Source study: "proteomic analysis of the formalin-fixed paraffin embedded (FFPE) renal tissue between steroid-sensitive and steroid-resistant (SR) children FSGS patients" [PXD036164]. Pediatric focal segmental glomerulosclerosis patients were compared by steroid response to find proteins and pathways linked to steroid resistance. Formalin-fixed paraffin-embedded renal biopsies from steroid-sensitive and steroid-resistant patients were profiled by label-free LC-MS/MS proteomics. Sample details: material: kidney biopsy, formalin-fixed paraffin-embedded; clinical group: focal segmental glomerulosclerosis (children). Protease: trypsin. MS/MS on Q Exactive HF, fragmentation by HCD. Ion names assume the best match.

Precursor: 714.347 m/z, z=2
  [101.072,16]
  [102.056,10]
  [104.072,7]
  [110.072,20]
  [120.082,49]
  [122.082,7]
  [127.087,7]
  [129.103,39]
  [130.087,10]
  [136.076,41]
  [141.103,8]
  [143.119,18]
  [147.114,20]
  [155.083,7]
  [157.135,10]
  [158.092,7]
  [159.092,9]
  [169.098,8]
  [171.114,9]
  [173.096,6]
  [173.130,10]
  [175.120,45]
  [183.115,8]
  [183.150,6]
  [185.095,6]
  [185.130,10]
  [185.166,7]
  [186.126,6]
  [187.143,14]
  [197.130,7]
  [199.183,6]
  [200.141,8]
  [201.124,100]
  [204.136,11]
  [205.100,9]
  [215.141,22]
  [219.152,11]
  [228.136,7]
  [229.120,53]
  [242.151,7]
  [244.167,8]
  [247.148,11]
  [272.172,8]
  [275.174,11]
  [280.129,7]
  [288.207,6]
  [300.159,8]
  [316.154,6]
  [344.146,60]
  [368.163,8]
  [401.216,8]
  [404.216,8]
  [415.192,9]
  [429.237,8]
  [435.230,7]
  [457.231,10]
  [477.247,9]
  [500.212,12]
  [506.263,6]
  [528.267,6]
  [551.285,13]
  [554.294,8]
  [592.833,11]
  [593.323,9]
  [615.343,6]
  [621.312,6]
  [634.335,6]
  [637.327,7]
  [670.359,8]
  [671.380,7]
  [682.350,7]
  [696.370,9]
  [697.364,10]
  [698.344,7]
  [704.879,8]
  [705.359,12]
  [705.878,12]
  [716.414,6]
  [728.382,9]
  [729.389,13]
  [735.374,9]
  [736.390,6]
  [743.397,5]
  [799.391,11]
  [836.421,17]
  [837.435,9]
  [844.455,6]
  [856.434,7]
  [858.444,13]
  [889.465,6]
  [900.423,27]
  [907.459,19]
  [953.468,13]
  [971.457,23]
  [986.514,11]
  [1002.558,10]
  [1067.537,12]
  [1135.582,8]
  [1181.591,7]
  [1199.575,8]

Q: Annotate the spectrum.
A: 201.124 (a2) | 344.146 (b3) | 229.120 (b2) | 120.082 (imm. F) | 129.103 (y1-H2O) | 900.423 (y8) | 971.457 (y9) | 147.114 (y1) | 907.459 (y9-CH4SO) | 836.421 (y8-CH4SO) | 551.285 (y5) | 204.136 (y2) | 275.174 (y3) | 130.087 (y1-NH3) | 102.056 (imm. E) | 457.231 (b4) | 735.374 (y7-CH4SO) | 1199.575 (y11) | 404.216 (y4) | 429.237 (a4) | 300.159 (internal DLA) | 682.350 (parent-CH4SO(2+)) | 316.154 (a3) | 186.126 (y2-H2O) | 528.267 (b5)

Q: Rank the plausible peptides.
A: DIDLATTM(+15.99)FEAGK (confidence 0.99)

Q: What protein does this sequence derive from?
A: PDZ domain-containing protein GIPC2 (GIPC2, Q8TF65), residues 262 to 274.

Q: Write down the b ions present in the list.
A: b2, b3, b4 and b5.

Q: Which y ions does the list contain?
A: y1, y2, y3, y4, y5, y8, y9 and y11.